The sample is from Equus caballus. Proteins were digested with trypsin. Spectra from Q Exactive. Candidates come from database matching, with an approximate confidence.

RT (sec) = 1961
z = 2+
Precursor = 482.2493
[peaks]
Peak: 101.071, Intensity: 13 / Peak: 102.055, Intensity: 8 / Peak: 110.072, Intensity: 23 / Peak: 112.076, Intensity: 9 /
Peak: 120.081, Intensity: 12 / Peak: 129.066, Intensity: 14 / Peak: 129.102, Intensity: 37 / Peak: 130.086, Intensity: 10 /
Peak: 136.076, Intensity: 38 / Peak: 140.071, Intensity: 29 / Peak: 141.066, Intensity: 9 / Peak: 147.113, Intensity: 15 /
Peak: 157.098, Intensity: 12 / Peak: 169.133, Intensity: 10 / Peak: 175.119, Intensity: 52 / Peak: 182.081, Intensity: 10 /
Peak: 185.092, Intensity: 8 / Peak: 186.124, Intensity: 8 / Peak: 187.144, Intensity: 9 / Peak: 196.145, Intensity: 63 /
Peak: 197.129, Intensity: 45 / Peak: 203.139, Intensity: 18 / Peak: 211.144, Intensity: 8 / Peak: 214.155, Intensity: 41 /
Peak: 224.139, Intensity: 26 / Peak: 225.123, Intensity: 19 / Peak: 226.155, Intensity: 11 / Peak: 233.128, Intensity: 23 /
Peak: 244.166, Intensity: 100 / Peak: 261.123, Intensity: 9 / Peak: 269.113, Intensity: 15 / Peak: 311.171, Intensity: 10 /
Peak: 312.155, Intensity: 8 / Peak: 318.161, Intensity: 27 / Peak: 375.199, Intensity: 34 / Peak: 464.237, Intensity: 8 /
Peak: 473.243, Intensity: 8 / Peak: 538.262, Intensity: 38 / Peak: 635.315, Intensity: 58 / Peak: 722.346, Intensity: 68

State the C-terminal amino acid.
Arginine (R).

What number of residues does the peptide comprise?
Length: 8 residues.

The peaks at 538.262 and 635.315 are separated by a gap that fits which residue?
A residue mass of 97.053, that of proline (P), matches the observed gap of 97.053.

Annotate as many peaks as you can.
101.07: a1, 102.06: imm E, 136.08: imm Y, 157.10: SP-CO internal, 175.12: y1, 185.09: SP internal, 214.16: a2, 224.14: b2-H2O, 225.12: b2-NH3, 261.12: y4-NH3++, 311.17: b3-H2O, 312.16: b3-NH3, 318.16: y5++, 375.20: y3, 473.24: prec-H2O++, 538.26: y4, 635.32: y5, 722.35: y6

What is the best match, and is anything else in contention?
QLSPYAER
Confidence: 0.99

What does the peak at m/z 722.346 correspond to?
The m/z 722.346 peak is y6, meaning the last 6 residues (SPYAER), charge 1+.